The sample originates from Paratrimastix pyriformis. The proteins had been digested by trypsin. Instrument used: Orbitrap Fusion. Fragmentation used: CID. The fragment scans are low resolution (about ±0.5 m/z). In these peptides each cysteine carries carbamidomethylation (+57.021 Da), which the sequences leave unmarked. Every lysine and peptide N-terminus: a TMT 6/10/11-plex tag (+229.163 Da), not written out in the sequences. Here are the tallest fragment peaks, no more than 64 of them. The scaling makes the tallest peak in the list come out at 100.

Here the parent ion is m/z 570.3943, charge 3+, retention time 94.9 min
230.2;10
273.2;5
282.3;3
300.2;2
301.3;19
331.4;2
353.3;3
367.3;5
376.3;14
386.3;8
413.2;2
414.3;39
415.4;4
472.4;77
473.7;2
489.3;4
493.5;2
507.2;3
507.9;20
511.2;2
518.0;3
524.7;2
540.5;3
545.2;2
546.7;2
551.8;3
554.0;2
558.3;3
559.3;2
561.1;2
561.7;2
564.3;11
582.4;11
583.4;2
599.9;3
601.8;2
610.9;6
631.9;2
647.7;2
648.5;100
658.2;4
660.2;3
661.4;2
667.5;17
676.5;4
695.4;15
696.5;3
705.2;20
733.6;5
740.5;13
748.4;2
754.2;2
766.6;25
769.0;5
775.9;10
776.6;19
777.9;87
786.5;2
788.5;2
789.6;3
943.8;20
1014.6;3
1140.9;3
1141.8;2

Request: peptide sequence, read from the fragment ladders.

The precursor ion (m/z 570.3943, charge 3+) has a neutral mass of 1708.161 Da.

The y series is read from the C-terminus and starts from water plus a proton (19.018):
y1 376.3: +357.3 = K(+229.16)
y2 733.6: +357.3 = K(+229.16)
y4 943.8: +210.2 = a gap, perhaps L/I + P
y5 1014.6: +70.8 = A
Whole peptide (MH+) minus the last y ion: 694.6 = a gap (residues unknown)

Starting from a proton (1.007), the b series reads from the N-terminus:
b1 301.3: +300.3 = A with the terminal +229.16
b2 414.3: +113.0 = L/I
b3 511.2: +96.9 = P
b4 582.4: +71.2 = A
b5 695.4: +113.0 = L/I
b6 766.6: +71.2 = A

The steps fix ALPALA<gap 210.2>KK, where a mass stands for residues that they leave open. Each L may be isoleucine.

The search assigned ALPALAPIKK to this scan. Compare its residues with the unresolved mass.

210.2 = PI (calculated 210.137)
Total: 1708.158 Da calculated, 1708.161 Da from the precursor.

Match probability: 99%
Fragment assignments: a1 at 273.2 | b1 at 301.3 | y2^2 at 367.3 | y1 at 376.3 | a2 at 386.3 | b2 at 414.3 | b2 isotope at 415.4 | y4^2 at 472.4 | y5^2 at 507.9 | b3 at 511.2 | b4 at 582.4 | b4 isotope at 583.4 | y8^2 at 648.5 | b9^2 at 667.5 | b5 at 695.4 | b5 isotope at 696.5 | y9^2 at 705.2 | y2 at 733.6 | b6 at 766.6 | y4 at 943.8 | y5 at 1014.6